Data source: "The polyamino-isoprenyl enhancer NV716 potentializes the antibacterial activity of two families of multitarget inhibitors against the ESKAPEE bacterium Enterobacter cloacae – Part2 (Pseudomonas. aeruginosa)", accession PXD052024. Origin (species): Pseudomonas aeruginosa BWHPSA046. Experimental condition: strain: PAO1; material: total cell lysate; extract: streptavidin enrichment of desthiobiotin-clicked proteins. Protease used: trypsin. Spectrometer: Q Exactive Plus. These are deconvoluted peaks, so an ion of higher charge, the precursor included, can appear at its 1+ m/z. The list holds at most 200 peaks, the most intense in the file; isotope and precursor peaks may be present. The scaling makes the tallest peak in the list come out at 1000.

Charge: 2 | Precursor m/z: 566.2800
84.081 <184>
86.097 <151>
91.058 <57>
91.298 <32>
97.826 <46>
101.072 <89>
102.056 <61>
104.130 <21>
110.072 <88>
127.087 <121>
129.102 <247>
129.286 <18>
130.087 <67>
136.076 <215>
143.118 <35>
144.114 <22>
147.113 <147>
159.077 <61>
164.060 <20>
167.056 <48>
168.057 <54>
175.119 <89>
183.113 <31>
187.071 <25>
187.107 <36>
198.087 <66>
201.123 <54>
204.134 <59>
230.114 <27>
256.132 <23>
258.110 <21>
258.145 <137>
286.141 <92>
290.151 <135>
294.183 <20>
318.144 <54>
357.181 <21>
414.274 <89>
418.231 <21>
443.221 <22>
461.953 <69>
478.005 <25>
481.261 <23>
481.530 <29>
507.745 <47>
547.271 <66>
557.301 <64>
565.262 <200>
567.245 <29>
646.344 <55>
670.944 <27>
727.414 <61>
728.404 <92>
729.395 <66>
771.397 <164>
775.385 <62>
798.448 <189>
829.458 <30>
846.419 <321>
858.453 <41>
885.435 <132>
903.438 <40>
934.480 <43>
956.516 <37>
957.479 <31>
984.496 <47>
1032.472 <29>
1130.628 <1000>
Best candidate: VE[+57.0215]AEVEAEAK
Estimated confidence: 65%
Close rivals: [+57.0215]-VEAEVEAEAK (25%)
Same sequence; the site is what is uncertain.
Source protein: Outer membrane porin F (oprF, P13794) | Residues: 341-350 | Protein's organism: Pseudomonas aeruginosa | Observed mass: 1130.545 Da
Annotation for the first candidate:
- y1+, 147.113
- y4+, 418.231
- y5+, 547.271
- y6+, 646.344
- y7+, 775.385
- y8+, 846.419
- y9+, 1032.472
- b2+, 286.141
- b3+, 357.181
- y1-H2O+, 129.102
- y1-NH3+, 130.087
- y2-NH3+, 201.123
- y9-H2O++, 507.745
- a2+, 258.145
- imm. K-NH3, 84.081
- imm. E, 102.056